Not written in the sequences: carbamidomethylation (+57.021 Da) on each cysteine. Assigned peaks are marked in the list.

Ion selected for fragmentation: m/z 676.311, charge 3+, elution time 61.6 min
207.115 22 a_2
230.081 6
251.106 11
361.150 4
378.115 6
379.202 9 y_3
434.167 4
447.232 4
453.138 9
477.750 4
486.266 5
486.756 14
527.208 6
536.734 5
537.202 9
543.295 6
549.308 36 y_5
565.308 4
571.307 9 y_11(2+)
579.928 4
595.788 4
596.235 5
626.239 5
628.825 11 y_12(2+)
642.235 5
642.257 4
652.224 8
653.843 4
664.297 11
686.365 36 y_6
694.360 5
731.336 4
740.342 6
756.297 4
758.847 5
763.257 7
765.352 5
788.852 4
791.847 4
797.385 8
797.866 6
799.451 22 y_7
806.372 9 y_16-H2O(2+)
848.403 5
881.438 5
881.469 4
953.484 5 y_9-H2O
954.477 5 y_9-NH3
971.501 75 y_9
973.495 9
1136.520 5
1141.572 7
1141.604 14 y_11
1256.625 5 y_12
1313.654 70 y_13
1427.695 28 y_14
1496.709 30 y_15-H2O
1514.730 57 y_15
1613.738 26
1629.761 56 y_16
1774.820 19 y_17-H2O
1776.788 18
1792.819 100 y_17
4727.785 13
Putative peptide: SFYDSNGDGIGDIHGITMK
Confidence: almost certain, 99%
Competing matches: none close
Modifications: none | Molecular formula: C87H131N23O31S | Calculated mass: 2025.9102 Da | Explained intensity: 67% | Bond coverage: 12 of 18 | Observed mass: 2025.911 Da

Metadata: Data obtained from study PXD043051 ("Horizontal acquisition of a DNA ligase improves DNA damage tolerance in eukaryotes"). The material is from Adineta vaga. Conditions of this sample: material: whole animal soluble protein extract. The proteins were cleaved with trypsin. Note that the instrument was timsTOF Pro.